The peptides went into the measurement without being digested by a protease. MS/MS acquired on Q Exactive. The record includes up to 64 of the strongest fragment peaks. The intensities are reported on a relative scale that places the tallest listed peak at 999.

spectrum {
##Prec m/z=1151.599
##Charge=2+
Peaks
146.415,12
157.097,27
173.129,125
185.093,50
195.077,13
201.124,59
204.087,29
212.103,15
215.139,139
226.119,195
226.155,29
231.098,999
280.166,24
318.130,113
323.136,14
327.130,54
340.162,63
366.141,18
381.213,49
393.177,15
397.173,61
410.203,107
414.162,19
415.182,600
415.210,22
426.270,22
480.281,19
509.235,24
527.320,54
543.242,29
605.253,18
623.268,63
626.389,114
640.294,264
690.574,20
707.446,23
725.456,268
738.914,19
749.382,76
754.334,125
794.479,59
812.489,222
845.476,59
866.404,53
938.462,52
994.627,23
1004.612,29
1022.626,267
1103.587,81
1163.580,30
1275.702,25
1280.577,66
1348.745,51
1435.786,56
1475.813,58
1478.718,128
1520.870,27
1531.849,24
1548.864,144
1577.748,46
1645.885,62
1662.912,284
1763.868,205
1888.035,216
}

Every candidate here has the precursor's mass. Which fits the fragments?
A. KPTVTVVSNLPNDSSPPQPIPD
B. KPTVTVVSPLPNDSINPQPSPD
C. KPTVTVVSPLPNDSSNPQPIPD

B, KPTVTVVSPLPNDSINPQPSPD.

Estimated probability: 99%
Assigned peaks: y2 (231.098); y3 (318.130); y4 (415.182); y5 (543.242); y6 (640.294); y7 (754.334); y12 (1280.577); y15 (1577.748); b2 (226.155); b4 (426.270); b5 (527.320); b6 (626.389); b7 (725.456); b8 (812.489); b10 (1022.626); b13 (1348.745); b14 (1435.786); b15 (1548.864); b16 (1662.912); b18 (1888.035); y4-18 (397.173); y6-17 (623.268); b7-18 (707.446); b8-18 (794.479); b10-18 (1004.612); b15-17 (1531.849); b16-17 (1645.885); a10 (994.627); a15 (1520.870); SP-28 internal (157.097); TV-28 internal (173.129); SP internal (185.093); TV internal (201.124); PN internal (212.103); PQ internal (226.119); PND internal (327.130); NPQ internal (340.162); PQPS internal (410.203); PNDS internal (414.162)